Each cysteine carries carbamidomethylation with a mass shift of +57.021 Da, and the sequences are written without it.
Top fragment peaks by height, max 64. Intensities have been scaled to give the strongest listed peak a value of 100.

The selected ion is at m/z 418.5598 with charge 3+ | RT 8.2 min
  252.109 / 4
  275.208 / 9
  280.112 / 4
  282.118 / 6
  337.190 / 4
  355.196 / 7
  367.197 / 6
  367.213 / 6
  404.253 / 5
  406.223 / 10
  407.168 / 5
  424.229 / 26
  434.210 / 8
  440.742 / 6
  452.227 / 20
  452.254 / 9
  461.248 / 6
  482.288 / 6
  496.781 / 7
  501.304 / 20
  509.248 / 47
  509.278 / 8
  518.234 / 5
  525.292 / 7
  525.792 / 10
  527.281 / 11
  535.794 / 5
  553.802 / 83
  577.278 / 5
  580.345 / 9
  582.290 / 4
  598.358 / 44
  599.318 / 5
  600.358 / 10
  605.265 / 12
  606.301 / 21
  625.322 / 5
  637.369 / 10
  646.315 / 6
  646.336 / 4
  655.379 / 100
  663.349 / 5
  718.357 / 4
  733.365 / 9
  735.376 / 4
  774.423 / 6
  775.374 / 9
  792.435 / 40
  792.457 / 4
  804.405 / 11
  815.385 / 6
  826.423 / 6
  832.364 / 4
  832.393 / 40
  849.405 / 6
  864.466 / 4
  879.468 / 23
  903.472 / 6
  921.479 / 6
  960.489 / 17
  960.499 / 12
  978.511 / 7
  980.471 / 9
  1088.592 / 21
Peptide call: FGGLSHGPPEKK (0.99)
Calculated mass: 1252.6564 Da
Bond coverage: 10 of 11
Precursor neutral mass: 1252.658 Da
Residues the ladder does not order: none
Peak assignments:
655.379: y6
553.802: y11++
598.358: y5
792.435: y7
879.468: y8
1088.592: y11-H2O
501.304: y4
637.369: y6-H2O
275.208: y2
580.345: y5-H2O
452.254: int(PPEK)
525.292: y10++
355.196: int(PEK)
496.781: y9++
774.423: y7-H2O
282.118: int(SHG)
404.253: y3
337.190: int(PEK-H2O)

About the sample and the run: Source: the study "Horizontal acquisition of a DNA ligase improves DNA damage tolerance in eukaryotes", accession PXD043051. organism=Adineta vaga. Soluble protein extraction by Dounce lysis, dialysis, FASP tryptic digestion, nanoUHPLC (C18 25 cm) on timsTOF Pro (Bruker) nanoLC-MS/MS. Sample conditions: material: whole animal soluble protein extract. The enzyme used for digestion was trypsin. The measurements were made on timsTOF Pro.